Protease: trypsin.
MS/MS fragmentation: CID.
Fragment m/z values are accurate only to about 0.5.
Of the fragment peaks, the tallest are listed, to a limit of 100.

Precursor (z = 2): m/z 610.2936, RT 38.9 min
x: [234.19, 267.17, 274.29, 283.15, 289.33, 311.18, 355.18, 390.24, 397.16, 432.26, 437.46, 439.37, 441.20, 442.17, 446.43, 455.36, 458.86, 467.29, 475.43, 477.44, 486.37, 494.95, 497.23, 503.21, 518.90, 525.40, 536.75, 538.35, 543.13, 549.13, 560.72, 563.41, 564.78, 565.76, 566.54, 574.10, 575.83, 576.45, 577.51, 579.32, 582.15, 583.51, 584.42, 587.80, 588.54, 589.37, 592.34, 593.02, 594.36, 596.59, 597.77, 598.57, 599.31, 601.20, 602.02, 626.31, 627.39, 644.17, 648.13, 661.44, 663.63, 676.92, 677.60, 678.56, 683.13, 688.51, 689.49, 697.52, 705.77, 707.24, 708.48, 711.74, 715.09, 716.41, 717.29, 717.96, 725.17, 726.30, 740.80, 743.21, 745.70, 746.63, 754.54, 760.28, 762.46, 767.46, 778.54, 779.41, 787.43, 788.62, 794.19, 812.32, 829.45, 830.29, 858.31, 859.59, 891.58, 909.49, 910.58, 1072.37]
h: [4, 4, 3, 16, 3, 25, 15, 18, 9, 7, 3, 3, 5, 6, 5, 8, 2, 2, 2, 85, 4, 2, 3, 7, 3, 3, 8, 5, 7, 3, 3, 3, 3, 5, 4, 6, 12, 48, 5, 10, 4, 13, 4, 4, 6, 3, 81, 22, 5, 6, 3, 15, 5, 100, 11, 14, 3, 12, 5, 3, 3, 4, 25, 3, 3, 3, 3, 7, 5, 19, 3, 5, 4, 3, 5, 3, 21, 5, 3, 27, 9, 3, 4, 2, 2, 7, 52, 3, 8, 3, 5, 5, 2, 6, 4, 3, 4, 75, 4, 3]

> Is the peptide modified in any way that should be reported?
Nope.

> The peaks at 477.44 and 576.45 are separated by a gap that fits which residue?
The spacing of 99.01 matches valine (V), whose residue mass is 99.07.

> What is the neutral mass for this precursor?
Applying (m/z − 1.00728) × 2 yields 1218.573 Da.

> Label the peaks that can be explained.
601.20 -> precursor-H2O^2, 477.44 -> y4, 909.49 -> y8, 778.54 -> y7, 576.45 -> y5, 743.21 -> b6, 677.60 -> y6, 311.18 -> b2, 725.17 -> b6-H2O, 390.24 -> y3, 283.15 -> a2, 626.31 -> b5-H2O, 644.17 -> b5, 543.13 -> b4, 442.17 -> b3, 830.29 -> b7, 812.32 -> b7-H2O, 726.30 -> b6-H2O isotope, 577.51 -> y5 isotope, 910.58 -> y8 isotope, 678.56 -> y6 isotope, 779.41 -> y7 isotope, 627.39 -> b5-H2O isotope

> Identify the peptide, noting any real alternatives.
FYMTTVSTNR
Est. probability: 99%

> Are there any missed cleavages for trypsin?
None were missed.

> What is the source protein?
SH3 domain-binding glutamic acid-rich-like protein 3 (CGI_10007141, K1P8D9), residues 5 to 14 (not unique: other genes encoding it, 1).

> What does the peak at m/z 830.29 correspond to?
At m/z 830.29: b7, corresponding to the first 7 residues (FYMTTVS), charge 1+.